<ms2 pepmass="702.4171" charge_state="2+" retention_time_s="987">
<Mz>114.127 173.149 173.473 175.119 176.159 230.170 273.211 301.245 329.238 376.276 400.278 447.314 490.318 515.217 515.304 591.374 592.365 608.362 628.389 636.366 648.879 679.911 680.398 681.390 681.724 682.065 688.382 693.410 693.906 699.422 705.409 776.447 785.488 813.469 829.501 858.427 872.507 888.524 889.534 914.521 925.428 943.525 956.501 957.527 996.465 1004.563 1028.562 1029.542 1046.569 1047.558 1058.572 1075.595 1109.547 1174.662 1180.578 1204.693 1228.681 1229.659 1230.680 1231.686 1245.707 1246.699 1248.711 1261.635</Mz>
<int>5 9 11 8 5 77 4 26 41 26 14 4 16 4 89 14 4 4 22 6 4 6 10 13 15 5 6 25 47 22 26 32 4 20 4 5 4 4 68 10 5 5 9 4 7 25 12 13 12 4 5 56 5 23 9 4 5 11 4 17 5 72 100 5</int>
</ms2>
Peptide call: (tmt)-VADLANTNK(tmt), probability 99%
Mods: a TMT 6/10/11-plex tag on the N-terminus and a TMT 6/10/11-plex tag on K9
Calculated monoisotopic mass: 1402.8186 Da
Error: +0.8 ppm
Share of listed intensity explained: 60%
Bond coverage: 8 of 8
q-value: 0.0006
Peaks accounted for: 230.170 -> intact tag, 301.245 -> a1, 329.238 -> b1, 376.276 -> y1, 400.278 -> b2, 490.318 -> y2, 515.304 -> b3, 591.374 -> y3, 628.389 -> b4, 688.382 -> y4-NH3, 693.410 -> p-H2O²⁺, 693.906 -> p-NH3²⁺, 699.422 -> b5, 705.409 -> y4, 776.447 -> y5, 813.469 -> b6, 872.507 -> y6-NH3, 889.534 -> y6, 914.521 -> b7, 1004.563 -> y7, 1028.562 -> b8, 1058.572 -> y8-NH3, 1075.595 -> y8

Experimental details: Organism(s): Chlamydomonas reinhardtii. Recorded for this sample: material: extracellular vesicles from culture medium. Proteins were subjected to digestion with trypsin. For these measurements the instrument was Orbitrap Fusion and fragmentation was done by HCD.